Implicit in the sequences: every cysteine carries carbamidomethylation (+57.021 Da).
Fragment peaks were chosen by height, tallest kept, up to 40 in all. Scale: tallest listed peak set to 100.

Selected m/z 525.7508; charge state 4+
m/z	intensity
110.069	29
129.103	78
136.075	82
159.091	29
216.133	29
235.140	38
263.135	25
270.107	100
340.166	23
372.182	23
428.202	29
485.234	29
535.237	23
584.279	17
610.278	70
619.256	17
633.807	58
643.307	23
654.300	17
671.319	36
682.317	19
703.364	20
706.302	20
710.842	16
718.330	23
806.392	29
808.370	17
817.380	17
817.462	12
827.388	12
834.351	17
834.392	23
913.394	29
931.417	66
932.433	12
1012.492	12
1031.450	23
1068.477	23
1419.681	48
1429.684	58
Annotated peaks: 110.07 (imm(H)), 129.10 (y1-H2O), 136.08 (imm(Y)), 159.09 (imm(W)), 216.13 (b2), 270.11 (internal PGD), 372.18 (y3-H2O), 485.23 (b5), 584.28 (y10^2), 610.28 (y5), 619.26 (internal PGDWY), 633.81 (y11^2), 654.30 (b6-NH3), 671.32 (b6), 808.37 (y13^2), 834.39 (b7), 913.39 (y8-H2O), 931.42 (y8), 1068.48 (y9), 1419.68 (b12), 1429.68 (y12)
Possible peptides:
  SKPGDWYVVHSYAGYENK: 99%
Modifications: none | Chemical formula: C97H134N24O29 | Monoisotopic mass: 2098.9749 Da | Error: -0.4 ppm | Share of listed intensity explained: 69% | Cleavages seen: 9 of 17 | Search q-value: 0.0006 | Neutral mass: 2098.974 Da

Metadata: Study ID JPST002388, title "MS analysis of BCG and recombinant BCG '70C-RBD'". The sample: organism: Mycobacterium bovis BCG; medium: Sauton medium; extract: SDS-PAGE gel band, in-gel trypsin digest. Protease for the digest: trypsin. Instrument: TripleTOF 5600.